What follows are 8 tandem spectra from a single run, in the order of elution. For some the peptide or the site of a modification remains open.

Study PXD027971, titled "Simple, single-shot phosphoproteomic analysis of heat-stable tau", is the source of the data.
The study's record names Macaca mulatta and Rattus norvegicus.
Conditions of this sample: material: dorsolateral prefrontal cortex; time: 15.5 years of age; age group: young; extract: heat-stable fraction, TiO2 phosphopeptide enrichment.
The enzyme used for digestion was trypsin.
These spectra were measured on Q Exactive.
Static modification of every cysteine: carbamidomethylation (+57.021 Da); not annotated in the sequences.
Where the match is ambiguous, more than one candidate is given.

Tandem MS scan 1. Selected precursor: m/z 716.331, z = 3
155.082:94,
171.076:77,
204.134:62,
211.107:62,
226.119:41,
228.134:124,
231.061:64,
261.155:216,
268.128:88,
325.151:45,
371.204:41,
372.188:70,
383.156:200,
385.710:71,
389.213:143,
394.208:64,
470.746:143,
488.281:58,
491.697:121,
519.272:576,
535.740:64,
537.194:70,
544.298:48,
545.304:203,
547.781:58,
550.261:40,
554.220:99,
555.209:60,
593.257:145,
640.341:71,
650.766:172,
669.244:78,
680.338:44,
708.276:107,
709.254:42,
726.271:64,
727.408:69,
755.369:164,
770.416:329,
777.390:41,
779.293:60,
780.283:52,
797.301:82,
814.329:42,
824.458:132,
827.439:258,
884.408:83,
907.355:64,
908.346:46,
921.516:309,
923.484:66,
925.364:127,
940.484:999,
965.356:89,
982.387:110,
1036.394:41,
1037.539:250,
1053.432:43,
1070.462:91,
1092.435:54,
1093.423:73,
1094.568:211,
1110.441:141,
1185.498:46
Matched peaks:
ion	m/z
y9+	1094.568
y9++	547.781
b4++	268.128
b7+	925.364
b8+	982.387
b8++	491.697
b9+	1053.432
y6-H2O++	372.188
b7-H2O+	907.355
b7-NH3+	908.346
b8-NH3+	965.356
b9-NH3+	1036.394
Proposed peptide: AFRCETCGASFVRDDSLR
Conf.: 30%
Likely co-fragmented peptide: KREPEDEGEDDD, charge 2, m/z 717.29; its peaks: b5+ 640.341, b6+ 755.369, b7+ 884.408, b10+ 1185.498

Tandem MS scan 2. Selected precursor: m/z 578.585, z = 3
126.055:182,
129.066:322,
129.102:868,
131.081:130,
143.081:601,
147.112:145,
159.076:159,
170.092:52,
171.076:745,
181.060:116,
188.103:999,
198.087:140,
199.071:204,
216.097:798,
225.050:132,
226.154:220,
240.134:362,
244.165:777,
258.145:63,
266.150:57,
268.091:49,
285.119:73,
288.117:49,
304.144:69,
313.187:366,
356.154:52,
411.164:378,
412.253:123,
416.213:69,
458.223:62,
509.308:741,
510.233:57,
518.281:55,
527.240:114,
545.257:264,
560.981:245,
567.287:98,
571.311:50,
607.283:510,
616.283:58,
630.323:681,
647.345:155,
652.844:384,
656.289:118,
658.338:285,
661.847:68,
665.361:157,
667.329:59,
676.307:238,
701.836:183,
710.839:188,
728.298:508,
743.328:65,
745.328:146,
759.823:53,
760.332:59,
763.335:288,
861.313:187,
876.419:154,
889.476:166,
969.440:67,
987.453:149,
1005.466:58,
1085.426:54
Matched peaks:
ion	m/z
y1+	147.112
y2+	244.165
y3+	411.164
y4+	510.233
y5+	607.283
y5++	304.144
y7+	861.313
y10++	616.283
y13++	759.823
b2+	216.097
b7+	760.332
y1-H2O+	129.102
y2-H2O+	226.154
y3-H3PO4+	313.187
y4-H3PO4+	412.253
y5-H3PO4+	509.308
y6-H3PO4+	676.307
y7-H3PO4+	763.335
y8-H3PO4+	876.419
y9-H3PO4+	1005.466
y9-H2O+	1085.426
y10-H3PO4++	567.287
y12-H3PO4++	667.329
y13-H3PO4++	710.839
b2-H2O+	198.087
b2-NH3+	199.071
b3-H2O+	285.119
b4-H2O+	356.154
b7-NH3+	743.328
b14-H3PO4++	745.328
a2+	188.103
int(SA-CO)	131.081
int(SA)	159.076
int(EK-H2O)	240.134
int(EK)	258.145
int(SAE)	288.117
int(SAEK)	416.213
int(AEKE)	458.223
Proposed peptide: NTSAEKELSS(+79.97)PVS(+79.97)PK
Conf.: 85%
Other candidates: NTSAEKELS(+79.97)SPVS(+79.97)PK (10%)
The doubt is over which residue is modified.
Modifications: phosphorylation on S10 and phosphorylation on S13 | Residues whose order the peaks leave open: N1-T2, S3-E5, K6-E7, S9-S10

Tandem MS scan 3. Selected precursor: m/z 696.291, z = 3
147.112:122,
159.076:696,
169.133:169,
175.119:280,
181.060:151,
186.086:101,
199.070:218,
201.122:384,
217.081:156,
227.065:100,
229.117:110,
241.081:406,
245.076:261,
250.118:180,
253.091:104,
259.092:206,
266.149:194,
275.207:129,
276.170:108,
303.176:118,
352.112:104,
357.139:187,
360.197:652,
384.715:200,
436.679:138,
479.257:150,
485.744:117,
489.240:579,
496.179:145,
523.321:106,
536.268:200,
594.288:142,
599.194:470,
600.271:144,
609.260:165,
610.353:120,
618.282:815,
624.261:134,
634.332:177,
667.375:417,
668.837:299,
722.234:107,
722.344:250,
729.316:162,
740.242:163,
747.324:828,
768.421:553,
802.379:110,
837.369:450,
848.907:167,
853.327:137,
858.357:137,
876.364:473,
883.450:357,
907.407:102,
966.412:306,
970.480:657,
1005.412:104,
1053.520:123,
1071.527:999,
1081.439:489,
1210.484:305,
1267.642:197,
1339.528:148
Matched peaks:
ion	m/z
y1+	147.112
y2+	275.207
y4+	523.321
y5+	610.353
y6+	667.375
y7+	768.421
y7++	384.715
y8+	883.450
y9+	970.480
y9++	485.744
y10+	1071.527
y10++	536.268
y12+	1267.642
y12++	634.332
b2+	159.076
y10-H2O+	1053.520
y13-H3PO4++	668.837
b4-H3PO4+	357.139
b7-H3PO4+	722.234
Proposed peptide: SAES(+79.97)PTS(+79.97)PVTSDTGSTFKK
Conf.: 95%
Modifications: phosphorylation on S4 and phosphorylation on S7 | Residues whose order the peaks leave open: S1-A2, E3-S7, P8-V9, T16-F17
Likely co-fragmented peptide: DLIHDQDEDEEEEEGQR, charge 3, m/z 695.95; its peaks: y1+ 175.119, b2+ 229.117, y2+ 303.176, y3+ 360.197, b4+ 479.257, y4+ 489.240, b5+ 594.288, y5+ 618.282, b6+ 722.344, y6+ 747.324, b7+ 837.369, y7+ 876.364, b8+ 966.412, y8+ 1005.412, b9+ 1081.439, b10+ 1210.484, b11+ 1339.528

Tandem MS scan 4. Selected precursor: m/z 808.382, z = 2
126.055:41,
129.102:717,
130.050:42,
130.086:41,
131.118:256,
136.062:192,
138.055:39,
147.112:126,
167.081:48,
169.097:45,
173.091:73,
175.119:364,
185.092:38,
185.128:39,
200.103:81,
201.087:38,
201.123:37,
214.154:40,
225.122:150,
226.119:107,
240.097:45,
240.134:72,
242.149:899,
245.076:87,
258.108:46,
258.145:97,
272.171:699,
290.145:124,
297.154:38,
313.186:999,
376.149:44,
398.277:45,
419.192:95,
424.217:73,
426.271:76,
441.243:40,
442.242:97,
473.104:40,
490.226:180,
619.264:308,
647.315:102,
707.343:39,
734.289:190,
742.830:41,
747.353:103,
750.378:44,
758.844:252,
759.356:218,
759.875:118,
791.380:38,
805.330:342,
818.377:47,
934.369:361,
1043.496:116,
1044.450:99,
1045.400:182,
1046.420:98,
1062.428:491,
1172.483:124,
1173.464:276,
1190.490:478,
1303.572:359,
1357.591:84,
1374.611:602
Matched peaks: -
Proposed peptide: no peptide assigned

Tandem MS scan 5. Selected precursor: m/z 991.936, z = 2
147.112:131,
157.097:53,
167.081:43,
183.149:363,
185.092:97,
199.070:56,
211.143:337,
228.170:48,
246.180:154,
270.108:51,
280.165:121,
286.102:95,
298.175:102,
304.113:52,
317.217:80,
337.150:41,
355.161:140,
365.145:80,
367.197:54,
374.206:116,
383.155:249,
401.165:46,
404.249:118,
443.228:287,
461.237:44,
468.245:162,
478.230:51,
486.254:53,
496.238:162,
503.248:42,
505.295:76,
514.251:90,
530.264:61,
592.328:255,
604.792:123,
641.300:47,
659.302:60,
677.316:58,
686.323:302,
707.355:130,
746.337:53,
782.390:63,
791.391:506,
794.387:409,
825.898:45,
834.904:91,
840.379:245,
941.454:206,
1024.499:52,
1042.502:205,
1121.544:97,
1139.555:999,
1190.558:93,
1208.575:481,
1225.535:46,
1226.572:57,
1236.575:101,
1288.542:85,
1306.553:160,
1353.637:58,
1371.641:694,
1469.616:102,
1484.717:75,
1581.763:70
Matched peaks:
ion	m/z
y1+	147.112
y2+	246.180
y3+	317.217
y4+	404.249
y5+	505.295
y6+	592.328
y7+	707.355
y8+	794.387
y9+	941.454
y10+	1042.502
y11+	1139.555
y12+	1306.553
y13+	1469.616
y15++	840.379
b3+	304.113
b4+	401.165
b5+	514.251
b6+	677.316
y2-H2O+	228.170
y10-H2O+	1024.499
y11-H2O+	1121.544
y12-H3PO4+	1208.575
y12-H2O+	1288.542
y12-H3PO4++	604.792
y13-H3PO4+	1371.641
y13-H3PO4++	686.323
y14-H3PO4+	1484.717
y15-H3PO4+	1581.763
y15-H3PO4++	791.391
y16-H3PO4++	834.904
b2-H2O+	199.070
b3-H2O+	286.102
b4-H2O+	383.155
b5-H2O+	496.238
b6-H2O+	659.302
b7-H3PO4+	746.337
a5+	486.254
int(SP-CO)	157.097
int(SP-H2O)	167.081
int(PL-CO)	183.149
int(SP)	185.092
int(PL)	211.143
int(SPL-H2O)	280.165
int(SPL)	298.175
int(PLY)	374.206
int(SPLY)	461.237
Proposed peptide: ESSPLYS(+79.97)PTFSDSTSAVK
Conf.: 99%
Modifications: phosphorylation on S7 | Residues whose order the peaks leave open: E1-S3

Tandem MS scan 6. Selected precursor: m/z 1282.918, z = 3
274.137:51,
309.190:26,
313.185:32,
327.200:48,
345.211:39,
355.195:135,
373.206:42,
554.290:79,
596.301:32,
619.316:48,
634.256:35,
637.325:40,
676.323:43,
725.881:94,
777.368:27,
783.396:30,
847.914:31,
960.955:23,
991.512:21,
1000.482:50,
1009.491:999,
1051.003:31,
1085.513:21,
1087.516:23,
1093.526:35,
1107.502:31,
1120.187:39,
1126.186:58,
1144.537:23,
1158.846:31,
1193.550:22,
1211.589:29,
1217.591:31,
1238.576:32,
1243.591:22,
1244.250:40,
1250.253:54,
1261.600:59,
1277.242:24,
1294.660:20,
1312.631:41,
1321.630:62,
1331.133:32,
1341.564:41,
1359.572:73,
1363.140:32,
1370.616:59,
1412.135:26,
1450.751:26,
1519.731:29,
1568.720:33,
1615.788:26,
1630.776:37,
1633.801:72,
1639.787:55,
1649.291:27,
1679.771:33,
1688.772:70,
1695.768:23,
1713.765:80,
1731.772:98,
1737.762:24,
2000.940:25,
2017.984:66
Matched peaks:
ion	m/z
y6+	676.323
y7+	777.368
y11+	1294.660
y12+	1450.751
y12++	725.881
y13++	783.396
y14++	847.914
y16++	960.955
y17+	2017.984
y17++	1009.491
y23++	1370.616
y30++	1737.762
b3+	274.137
b4+	373.206
b11+	1107.502
y17-NH3+	2000.940
y17-H2O++	1000.482
y18-H3PO4++	1051.003
y23-H3PO4++	1321.630
y24-H3PO4++	1412.135
y30-H3PO4++	1688.772
b4-H2O+	355.195
b7-H2O+	596.301
b17-H3PO4+	1731.772
b31-H3PO4++	1679.771
a4+	345.211
p-H3PO4+++	1250.253
p-NH3+++	1277.242
int(PSK)	313.185
int(PGSPSK)	554.290
Proposed peptide: ATTVPGSPSKT(+79.97)PEEVST(+79.97)PPEEDRLYLQTPTSSER
Conf.: 65%
Other candidates: ATTVPGS(+79.97)PSKTPEEVST(+79.97)PPEEDRLYLQTPTSSER (15%)
The doubt is over which residue is modified.

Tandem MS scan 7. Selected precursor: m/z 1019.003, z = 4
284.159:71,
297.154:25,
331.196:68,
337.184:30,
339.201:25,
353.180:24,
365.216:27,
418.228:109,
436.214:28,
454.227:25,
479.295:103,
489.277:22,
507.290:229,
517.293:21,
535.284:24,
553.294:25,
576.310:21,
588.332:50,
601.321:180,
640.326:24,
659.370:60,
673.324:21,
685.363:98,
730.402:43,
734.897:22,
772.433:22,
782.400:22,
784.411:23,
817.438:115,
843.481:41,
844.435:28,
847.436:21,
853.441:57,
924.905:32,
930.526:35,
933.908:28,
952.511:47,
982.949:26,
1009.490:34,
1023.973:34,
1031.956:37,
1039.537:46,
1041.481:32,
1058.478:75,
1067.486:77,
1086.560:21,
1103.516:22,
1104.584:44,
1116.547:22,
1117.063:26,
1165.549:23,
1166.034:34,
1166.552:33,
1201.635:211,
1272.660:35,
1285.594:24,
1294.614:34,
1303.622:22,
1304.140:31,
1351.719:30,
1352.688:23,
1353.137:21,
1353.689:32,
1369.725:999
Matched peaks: -
Proposed peptide: none found

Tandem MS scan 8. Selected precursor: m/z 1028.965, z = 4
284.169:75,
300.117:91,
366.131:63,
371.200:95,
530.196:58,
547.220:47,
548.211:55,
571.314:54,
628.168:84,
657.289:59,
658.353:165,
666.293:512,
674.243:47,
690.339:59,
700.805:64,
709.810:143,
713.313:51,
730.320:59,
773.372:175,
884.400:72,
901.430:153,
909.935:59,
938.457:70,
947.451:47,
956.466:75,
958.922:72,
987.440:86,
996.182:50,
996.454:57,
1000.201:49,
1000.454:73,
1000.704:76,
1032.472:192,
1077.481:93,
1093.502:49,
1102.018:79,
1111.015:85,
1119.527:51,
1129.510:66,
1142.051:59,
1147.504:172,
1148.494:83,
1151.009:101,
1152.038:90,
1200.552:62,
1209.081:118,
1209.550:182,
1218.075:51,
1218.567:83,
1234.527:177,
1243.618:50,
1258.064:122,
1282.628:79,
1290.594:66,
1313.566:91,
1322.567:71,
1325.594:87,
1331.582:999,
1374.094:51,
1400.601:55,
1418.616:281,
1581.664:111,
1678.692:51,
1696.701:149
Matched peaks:
ion	m/z
y2+	284.169
y3+	371.200
y5+	571.314
y6+	658.353
y7+	773.372
y8+	901.430
y9+	1032.472
y10+	1147.504
y11+	1234.527
y12+	1331.582
y12++	666.293
y13+	1418.616
y13++	709.810
y14+	1581.664
y15+	1696.701
y8-NH3+	884.400
y12-H2O+	1313.566
y12-H2O++	657.289
y13-H2O+	1400.601
y13-H2O++	700.805
y15-H2O+	1678.692
b5-H3PO4+	547.220
b5-NH3+	628.168
b13-NH3+	1322.567
b14-NH3++	730.320
b18-NH3++	958.922
b19-NH3++	987.440
b22-NH3++	1151.009
b24-NH3++	1258.064
int(PSD)	300.117
int(PSDMQD)	674.243
Proposed peptide: QS(+79.97)PDHPTVGAGVLHITENGPTEVDYSPSDMQDSSLSHK
Conf.: 75%
Other candidates: QSPDHPT(+79.97)VGAGVLHITENGPTEVDYSPSDMQDSSLSHK (5%)
The doubt is over which residue is modified.